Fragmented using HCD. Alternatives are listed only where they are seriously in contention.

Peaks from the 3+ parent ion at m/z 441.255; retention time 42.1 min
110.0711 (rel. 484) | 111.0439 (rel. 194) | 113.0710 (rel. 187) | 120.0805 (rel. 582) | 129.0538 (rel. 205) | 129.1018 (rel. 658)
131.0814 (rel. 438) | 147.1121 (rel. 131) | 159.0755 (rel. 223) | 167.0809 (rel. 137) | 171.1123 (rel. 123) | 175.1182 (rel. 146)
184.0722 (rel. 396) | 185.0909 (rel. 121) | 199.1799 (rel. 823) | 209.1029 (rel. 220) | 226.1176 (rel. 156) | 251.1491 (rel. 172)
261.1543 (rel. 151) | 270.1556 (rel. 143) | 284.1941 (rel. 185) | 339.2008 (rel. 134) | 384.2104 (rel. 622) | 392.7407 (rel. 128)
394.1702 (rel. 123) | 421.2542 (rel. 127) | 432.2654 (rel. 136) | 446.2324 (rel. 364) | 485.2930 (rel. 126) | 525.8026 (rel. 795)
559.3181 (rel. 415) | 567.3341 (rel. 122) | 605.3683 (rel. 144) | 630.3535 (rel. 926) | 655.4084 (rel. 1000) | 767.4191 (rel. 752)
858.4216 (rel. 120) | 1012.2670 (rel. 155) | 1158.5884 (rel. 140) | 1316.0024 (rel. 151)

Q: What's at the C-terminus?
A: That is lysine (K).

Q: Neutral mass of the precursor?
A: Mass (neutral) 1320.743 Da, computed as (m/z − 1.00728) × 3.

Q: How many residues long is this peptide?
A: Its length is 13 residues.

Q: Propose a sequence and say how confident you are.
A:
  GTIGLIHAIANNK 99%

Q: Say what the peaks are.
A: 630.35 is y6, 525.80 is y10^2, 767.42 is y7, 129.10 is y1-H2O, 384.21 is y7^2, 110.07 is immonium H, 131.08 is y2^2, 559.32 is y5, 446.23 is y4, 159.08 is b2, 209.10 is internal-HA, 284.19 is internal-IGL, 251.15 is internal-IH, 261.15 is y2, 147.11 is y1, 421.25 is internal-GLIH, 171.11 is internal-IG

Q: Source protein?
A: Ubiquitin carboxyl-terminal hydrolase isozyme L3 (UCHL3, P15374), residues 96 to 108.